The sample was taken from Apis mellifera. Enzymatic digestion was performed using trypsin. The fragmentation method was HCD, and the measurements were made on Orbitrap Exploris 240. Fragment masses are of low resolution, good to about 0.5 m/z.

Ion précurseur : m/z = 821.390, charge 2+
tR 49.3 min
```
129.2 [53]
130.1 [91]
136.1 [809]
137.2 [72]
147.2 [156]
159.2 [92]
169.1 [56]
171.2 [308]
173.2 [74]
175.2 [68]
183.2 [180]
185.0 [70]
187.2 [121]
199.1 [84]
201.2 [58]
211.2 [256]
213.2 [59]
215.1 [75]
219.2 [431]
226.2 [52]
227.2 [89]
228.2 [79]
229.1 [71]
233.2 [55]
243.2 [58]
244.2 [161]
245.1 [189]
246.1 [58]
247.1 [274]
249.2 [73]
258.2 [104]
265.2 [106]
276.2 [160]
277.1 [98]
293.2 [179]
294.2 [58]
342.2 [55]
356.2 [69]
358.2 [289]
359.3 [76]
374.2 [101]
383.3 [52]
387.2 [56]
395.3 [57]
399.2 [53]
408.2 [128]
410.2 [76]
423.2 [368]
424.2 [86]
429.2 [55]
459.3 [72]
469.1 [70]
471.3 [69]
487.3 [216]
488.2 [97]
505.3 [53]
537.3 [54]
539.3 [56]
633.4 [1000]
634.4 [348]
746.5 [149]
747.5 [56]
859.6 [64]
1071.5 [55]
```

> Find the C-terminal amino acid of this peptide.
It is lysine (K).

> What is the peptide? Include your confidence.
  DMYEDELIPLFEK	0.99

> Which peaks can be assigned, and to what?
| m/z | ion |
|---|---|
| 633.4 | y5 |
| 136.1 | imm. Y |
| 219.2 | a2 |
| 423.2 | y3 |
| 634.4 | y5 iso1 |
| 247.1 | b2 |
| 276.2 | y2 |
| 147.2 | y1 |
| 746.5 | y6 |
| 258.2 | y2-H2O |
| 374.2 | y6++ |
| 130.1 | y1-NH3 |
| 424.2 | y3 iso1 |
| 410.2 | b3 |
| 859.6 | y7 |
| 539.3 | b4 |
| 747.5 | y6 iso1 |

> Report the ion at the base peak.
m/z 633.4 corresponds to y5, i.e. the last 5 residues (PLFEK), charge 1+.

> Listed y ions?
y1, y2, y3, y5, y6 and y7.

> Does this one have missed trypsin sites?
Count: 0.